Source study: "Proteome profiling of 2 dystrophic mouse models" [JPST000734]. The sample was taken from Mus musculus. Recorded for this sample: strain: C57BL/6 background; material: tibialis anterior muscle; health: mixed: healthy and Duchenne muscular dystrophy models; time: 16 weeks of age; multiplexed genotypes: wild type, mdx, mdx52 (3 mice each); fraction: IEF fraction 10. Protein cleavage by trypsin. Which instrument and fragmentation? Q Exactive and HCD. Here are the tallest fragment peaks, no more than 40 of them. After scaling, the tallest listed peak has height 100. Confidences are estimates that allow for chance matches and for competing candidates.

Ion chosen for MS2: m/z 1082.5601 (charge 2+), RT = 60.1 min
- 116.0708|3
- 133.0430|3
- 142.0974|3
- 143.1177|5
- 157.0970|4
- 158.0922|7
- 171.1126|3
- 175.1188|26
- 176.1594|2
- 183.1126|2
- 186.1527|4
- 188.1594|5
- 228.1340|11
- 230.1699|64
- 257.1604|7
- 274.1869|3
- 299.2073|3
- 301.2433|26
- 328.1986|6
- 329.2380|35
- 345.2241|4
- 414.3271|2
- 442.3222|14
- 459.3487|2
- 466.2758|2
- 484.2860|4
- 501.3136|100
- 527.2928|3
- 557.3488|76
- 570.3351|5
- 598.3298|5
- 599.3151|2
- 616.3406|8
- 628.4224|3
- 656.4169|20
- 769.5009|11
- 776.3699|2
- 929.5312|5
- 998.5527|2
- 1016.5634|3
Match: [TMT6plex]-VLDVLC[Carbamidomethyl]SLC[Carbamidomethyl]VC[Carbamidomethyl]N[Deamidated]GVAVR
Probability: 0.99
Runners-up: none
Mass error: +0.2 ppm | Explained intensity: 92% | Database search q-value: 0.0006 | From protein: Ryanodine receptor 1 (Ryr1, E9PZQ0) | Species: Mus musculus | Neutral mass: 2163.106 Da
Interpreted peaks: imm(C(cam)) at 133.0430, VA-CO internal at 143.1177, GV internal at 157.0970, y1-NH3 at 158.0922, VA internal at 171.1126, y1 at 175.1188, GVA internal at 228.1340, cleaved tag at 230.1699, y2-NH3 at 257.1604, y2 at 274.1869, a1 at 301.2433, y3-NH3 at 328.1986, b1 at 329.2380, y3 at 345.2241, a2 at 414.3271, b2 at 442.3222, y5-NH3 at 484.2860, y5 at 501.3136, b3 at 557.3488, y6-NH3 at 599.3151, y6 at 616.3406, a4 at 628.4224, b4 at 656.4169, b5 at 769.5009, y7 at 776.3699, b6 at 929.5312, b7-H2O at 998.5527, b7 at 1016.5634